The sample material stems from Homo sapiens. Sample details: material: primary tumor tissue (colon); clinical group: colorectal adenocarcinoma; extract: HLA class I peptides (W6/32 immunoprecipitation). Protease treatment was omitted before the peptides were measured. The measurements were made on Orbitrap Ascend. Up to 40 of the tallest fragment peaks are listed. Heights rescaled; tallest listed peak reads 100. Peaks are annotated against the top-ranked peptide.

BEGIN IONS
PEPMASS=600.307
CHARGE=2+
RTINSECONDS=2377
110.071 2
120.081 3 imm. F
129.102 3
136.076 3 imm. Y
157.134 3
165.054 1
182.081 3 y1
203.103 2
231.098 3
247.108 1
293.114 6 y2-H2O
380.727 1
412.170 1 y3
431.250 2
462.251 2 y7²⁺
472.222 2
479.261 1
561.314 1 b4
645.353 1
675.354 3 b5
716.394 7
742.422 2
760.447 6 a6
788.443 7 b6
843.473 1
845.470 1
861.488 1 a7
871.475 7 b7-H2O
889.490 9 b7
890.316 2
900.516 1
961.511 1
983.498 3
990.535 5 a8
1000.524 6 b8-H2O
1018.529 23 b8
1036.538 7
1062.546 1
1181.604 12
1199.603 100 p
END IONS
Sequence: FERKNITEY
ID confidence: confident, 99%
Next best: none close
Modified residues: none; Elemental formula: C54H82N14O17; Bonds covered: 6 of 8; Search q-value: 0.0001; Species: Homo sapiens; Precursor neutral mass: 1198.599 Da; Order not fixed by the main ion series: F1-E2, R3-K4